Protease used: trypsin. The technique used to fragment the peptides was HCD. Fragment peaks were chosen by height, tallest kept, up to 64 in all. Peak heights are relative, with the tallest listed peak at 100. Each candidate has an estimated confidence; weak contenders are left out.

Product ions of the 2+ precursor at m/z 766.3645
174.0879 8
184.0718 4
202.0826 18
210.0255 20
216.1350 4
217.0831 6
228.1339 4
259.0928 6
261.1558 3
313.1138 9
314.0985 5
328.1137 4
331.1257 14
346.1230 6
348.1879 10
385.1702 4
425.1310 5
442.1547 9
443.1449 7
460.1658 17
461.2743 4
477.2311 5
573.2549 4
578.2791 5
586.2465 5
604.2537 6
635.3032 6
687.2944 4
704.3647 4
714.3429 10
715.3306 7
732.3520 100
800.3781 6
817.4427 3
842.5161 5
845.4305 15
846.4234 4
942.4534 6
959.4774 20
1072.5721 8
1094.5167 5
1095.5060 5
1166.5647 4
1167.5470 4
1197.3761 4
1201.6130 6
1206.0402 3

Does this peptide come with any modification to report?
Negative.

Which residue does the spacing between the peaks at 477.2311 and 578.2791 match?
It works out to 101.0480, which fits threonine (T) (residue mass 101.0477).

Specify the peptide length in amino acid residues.
A total of 14 residues.

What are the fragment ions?
y3 (348.1879) | y4 (477.2311) | y5 (578.2791) | y6 (635.3032) | y7 (732.3520) | y8 (845.4305) | y9 (959.4774) | y10 (1072.5721) | y11 (1201.6130) | b2 (202.0826) | b3 (331.1257) | b4 (460.1658) | b5 (573.2549) | b6 (687.2944) | b7 (800.3781) | y2-H2O (216.1350) | y7-H2O (714.3429) | y7-NH3 (715.3306) | y9-NH3 (942.4534) | b2-H2O (184.0718) | b3-H2O (313.1138) | b3-NH3 (314.0985) | b4-H2O (442.1547) | b4-NH3 (443.1449) | a2 (174.0879) | internal-SE (217.0831) | internal-IN (228.1339) | internal-EE (259.0928) | internal-SEE-H2O (328.1137) | internal-SEE (346.1230) | internal-PGTE (385.1702) | internal-PGTENS (586.2465)

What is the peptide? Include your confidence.
1. NSEEINLPGTENSK (99%)

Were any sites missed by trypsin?
None present.

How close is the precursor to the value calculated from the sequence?
Error in ppm: -1.1 (calculated m/z 766.3654).

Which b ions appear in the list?
b2, b3, b4, b5, b6 and b7.

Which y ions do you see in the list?
y3, y4, y5, y6, y7, y8, y9, y10 and y11.